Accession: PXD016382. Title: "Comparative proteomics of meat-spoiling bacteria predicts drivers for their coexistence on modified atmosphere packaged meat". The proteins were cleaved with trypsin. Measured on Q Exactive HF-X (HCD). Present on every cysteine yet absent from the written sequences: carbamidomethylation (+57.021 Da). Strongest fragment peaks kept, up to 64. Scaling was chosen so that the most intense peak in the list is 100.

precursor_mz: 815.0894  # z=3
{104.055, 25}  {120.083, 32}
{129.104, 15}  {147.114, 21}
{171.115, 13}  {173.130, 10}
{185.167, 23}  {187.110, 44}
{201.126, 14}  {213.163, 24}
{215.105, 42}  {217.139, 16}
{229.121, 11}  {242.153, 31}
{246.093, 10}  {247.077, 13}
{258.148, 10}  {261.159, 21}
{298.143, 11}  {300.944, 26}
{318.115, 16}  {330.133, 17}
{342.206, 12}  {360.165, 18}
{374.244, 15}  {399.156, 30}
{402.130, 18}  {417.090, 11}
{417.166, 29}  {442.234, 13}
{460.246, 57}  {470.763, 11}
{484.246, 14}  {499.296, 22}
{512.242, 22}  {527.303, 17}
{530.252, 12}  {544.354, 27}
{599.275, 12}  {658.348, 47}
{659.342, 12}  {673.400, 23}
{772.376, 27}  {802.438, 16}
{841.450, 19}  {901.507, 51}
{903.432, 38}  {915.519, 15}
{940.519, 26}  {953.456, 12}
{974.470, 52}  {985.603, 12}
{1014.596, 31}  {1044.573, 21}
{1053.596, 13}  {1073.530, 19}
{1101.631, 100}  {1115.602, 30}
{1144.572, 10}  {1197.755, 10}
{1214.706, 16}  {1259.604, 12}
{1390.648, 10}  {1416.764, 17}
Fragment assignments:
104.06,M immonium
129.10,y1-H2O+
147.11,y1+
242.15,b2+
258.15,internal SAV
318.12,internal MDA
360.17,internal IMD
442.23,y4-H2O+
460.25,y4+
499.30,b5+
512.24,internal PTPTD
658.35,y6+
841.45,b8+
903.43,y8+
940.52,b9+
974.47,y9+
1053.60,b10+
1073.53,y10+
1144.57,y11+
1259.60,y12+
1390.65,y13+
Peptide candidates:
1. IQSAVLNDVIMDAVAMNPTPTDK - 99%
Mods: none
Calculated monoisotopic mass: 2442.2134 Da
Precursor error: +13.5 ppm
Matched intensity: 35%
Neutral mass: 2442.246 Da
Order not fixed by the main ion series: I1-Q2, S3-V5, L6-D8, M16-N17, P18-T19, P20-D22
Probably co-isolated: DVDSLSIEVEGLLNK (2+, m/z 815.94): b2+ 215.11, y2+ 261.16, b3+ 330.13, y3+ 374.24, b4+ 417.17, b5+ 530.25, y5+ 544.35, y8+ 901.51, y9+ 1014.60, y10+ 1101.63, y11+ 1214.71, y13+ 1416.76